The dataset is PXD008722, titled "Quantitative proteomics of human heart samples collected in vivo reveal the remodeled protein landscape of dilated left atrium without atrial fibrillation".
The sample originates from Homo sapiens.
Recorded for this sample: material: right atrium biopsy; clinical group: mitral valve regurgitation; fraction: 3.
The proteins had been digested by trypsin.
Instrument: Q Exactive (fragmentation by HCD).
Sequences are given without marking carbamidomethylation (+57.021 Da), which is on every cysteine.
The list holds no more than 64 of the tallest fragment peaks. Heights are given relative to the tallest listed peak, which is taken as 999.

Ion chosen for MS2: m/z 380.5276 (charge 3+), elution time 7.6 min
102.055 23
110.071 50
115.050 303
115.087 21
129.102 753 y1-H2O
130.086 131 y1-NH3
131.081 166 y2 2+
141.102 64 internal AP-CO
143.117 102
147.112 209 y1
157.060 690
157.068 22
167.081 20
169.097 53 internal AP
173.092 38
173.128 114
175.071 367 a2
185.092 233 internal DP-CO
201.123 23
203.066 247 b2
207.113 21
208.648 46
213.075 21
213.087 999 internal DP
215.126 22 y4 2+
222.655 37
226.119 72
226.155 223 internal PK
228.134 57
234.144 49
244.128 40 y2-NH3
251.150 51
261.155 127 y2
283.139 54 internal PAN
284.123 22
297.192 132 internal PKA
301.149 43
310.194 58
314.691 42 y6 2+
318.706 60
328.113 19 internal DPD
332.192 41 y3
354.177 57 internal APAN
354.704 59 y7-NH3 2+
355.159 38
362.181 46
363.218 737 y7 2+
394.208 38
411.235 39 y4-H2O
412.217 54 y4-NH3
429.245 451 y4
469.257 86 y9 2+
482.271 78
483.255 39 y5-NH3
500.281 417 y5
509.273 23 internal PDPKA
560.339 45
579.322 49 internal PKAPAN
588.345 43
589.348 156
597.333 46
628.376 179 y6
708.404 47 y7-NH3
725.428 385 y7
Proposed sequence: SDPDPKAPANK (0.99)
Modifications: none | Formula: C48H78N14O18 | Precursor error: -0.8 ppm | Share of listed intensity explained: 73% | Backbone bonds with an ion: 8 of 10 | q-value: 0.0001 | Protein: Medium-chain specific acyl-CoA dehydrogenase, mitochondrial (ACADM, P11310) | Residues: 207-217 | Protein's organism: Homo sapiens